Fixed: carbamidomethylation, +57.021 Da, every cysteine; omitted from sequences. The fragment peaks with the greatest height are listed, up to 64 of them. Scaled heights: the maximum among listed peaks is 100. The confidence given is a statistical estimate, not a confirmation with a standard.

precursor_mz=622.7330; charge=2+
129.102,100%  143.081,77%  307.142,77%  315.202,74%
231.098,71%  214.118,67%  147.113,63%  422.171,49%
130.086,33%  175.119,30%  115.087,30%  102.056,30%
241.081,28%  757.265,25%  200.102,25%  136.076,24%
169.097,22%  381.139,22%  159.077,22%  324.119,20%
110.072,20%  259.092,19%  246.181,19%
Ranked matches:
1. EETGAGMM(ox)DCK (weak, 50%)
2. EETGAGM(ox)MDCK (weak, 50%)
Fragment assignments, taking the likeliest candidate: {"y1 +K": 147.113, "y2 +C": 307.142, "y3 +D": 422.171, "y6 +GMM(ox)": 757.265, "b2 +EE": 259.092, "y1-H2O": 129.102, "y1-NH3": 130.086, "b2-H2O": 241.081, "a1": 102.056, "a2": 231.098, "int(TG)": 159.077}

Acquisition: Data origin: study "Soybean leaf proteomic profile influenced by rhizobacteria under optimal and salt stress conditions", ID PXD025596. The biological source of the sample is Glycine max. Sample conditions: material: leaf; setting: growth chamber, vermiculite; time: 28 days after planting. Peptides were produced with trypsin as the protease. Which instrument? Q Exactive HF.